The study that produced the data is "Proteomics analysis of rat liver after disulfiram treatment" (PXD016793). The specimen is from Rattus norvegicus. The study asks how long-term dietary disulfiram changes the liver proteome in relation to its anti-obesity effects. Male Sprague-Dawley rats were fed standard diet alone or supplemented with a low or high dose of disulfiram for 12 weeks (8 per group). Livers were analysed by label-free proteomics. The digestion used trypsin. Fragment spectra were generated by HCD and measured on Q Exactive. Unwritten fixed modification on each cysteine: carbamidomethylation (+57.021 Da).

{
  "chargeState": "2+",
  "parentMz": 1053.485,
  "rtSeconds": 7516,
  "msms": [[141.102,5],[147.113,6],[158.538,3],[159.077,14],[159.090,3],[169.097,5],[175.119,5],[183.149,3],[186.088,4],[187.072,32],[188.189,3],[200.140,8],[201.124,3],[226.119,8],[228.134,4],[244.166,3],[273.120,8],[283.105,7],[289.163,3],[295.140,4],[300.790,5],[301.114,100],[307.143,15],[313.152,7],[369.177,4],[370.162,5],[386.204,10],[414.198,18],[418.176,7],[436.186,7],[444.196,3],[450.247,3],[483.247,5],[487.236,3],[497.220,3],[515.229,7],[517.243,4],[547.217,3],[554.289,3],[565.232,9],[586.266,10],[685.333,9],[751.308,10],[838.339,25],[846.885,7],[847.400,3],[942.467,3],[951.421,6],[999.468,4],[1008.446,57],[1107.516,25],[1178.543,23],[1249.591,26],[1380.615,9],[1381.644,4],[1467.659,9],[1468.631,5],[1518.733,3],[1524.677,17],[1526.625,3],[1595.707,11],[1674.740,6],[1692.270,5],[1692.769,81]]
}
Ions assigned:
* 141.102 = internal PA-CO
* 147.113 = y1
* 159.077 = a2
* 159.090 = imm. W
* 169.097 = internal PA
* 186.088 = internal AN
* 187.072 = b2
* 200.140 = internal NL-CO
* 201.124 = internal LS
* 226.119 = internal PAG
* 228.134 = internal NL
* 273.120 = a3
* 283.105 = b3-H2O
* 301.114 = b3
* 307.143 = y2
* 313.152 = internal PAGS
* 386.204 = a4
* 414.198 = b4
* 418.176 = y3-H2O
* 436.186 = y3
* 515.229 = internal PAGSMA
* 547.217 = y4-H2O
* 565.232 = y4
* 751.308 = y5
* 838.339 = y6
* 846.885 = y16²⁺
* 951.421 = y7
* 999.468 = b11
* 1008.446 = y8
* 1107.516 = y9
* 1178.543 = y10
* 1249.591 = y11
* 1380.615 = y12
* 1467.659 = y13
* 1524.677 = y14
* 1595.707 = y15
* 1674.740 = y16-H2O
* 1692.769 = y16
Putative peptide: DANLPAGSMAAVGLSWEECK - 99%
Bonds covered: 18 of 19
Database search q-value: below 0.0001
From protein: Fatty acid synthase (Fasn, P12785)
Protein positions: 612-631
Order taken from the database: D1-A2